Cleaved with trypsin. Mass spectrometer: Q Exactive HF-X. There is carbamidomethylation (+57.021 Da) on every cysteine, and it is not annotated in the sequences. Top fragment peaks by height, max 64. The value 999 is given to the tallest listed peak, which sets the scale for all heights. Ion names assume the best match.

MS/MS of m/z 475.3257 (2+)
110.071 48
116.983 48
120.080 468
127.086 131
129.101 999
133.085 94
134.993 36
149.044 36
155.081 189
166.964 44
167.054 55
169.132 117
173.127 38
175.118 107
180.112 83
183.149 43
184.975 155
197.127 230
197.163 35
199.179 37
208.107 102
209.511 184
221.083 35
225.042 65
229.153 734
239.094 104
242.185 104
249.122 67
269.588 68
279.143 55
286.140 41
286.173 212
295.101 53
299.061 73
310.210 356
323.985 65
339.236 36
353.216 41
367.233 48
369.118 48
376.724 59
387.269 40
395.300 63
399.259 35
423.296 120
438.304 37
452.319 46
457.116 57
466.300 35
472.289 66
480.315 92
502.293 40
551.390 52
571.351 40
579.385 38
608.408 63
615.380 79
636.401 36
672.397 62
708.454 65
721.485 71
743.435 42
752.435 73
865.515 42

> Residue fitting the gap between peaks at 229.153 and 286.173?
The residue matching the gap of 57.020 is glycine (G), residue mass 57.021.

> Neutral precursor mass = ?
It is 948.637 Da, since (m/z − 1.00728) × 2 gives that value.

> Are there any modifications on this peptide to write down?
No reportable modification.

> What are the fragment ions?
y(2): 229.15
y(3): 286.17
y(4): 399.26
y(7): 708.45
b(2): 242.19
b(3): 339.24
b(4): 438.30
b(5): 551.39
b(7): 721.49

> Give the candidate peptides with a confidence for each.
IKPVLLGPL
Est. probability: 0.99

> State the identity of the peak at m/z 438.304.
The peak at m/z 438.304 comes from b(4), that is, the first 4 residues (IKPV), charge 1+.

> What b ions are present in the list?
b2, b3, b4, b5 and b7.

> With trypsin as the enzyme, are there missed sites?
No, none.

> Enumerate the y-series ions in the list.
y2, y3, y4 and y7.